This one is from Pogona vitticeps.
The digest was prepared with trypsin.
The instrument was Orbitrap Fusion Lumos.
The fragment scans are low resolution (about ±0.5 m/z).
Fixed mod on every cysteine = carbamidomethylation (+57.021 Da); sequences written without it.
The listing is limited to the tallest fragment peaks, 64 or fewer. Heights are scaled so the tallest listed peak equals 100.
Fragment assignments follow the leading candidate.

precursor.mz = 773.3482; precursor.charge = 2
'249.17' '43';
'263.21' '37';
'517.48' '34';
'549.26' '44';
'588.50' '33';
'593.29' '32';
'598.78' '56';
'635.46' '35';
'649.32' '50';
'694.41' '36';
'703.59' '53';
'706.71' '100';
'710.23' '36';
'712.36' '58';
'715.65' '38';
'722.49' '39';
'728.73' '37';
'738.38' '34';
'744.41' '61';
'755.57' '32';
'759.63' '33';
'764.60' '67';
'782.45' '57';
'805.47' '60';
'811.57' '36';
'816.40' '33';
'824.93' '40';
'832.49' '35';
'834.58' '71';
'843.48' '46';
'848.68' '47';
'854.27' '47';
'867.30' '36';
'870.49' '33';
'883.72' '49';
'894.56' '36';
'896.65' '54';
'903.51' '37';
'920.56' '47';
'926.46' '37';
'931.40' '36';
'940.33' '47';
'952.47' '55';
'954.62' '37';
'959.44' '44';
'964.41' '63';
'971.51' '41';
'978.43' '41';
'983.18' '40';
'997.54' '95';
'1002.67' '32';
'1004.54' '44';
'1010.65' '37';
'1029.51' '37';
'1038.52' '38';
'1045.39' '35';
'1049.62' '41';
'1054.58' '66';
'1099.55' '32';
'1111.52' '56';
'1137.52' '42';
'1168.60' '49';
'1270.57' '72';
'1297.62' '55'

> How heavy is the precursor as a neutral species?
1544.682 Da [(m/z − 1.00728) × 2].

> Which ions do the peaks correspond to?
y2	249.17
y6	549.26
y7	712.36
y8	843.48
y10	1029.51
y12	1270.57
b4	517.48
b5	588.50
b6	703.59
b7	834.58
b8	997.54
b9	1054.58
b10	1111.52
b11	1168.60
b12	1297.62
p-H2O^2	764.60

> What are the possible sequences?
- FKKLADMYGGGEDD [99%]

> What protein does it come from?
Cadherin-4 (CDH4, A0ABM5G5F3), residues 902 to 915.

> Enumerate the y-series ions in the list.
y2, y6, y7, y8, y10 and y12.

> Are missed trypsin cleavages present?
2, on the C-terminal side of K2 and K3.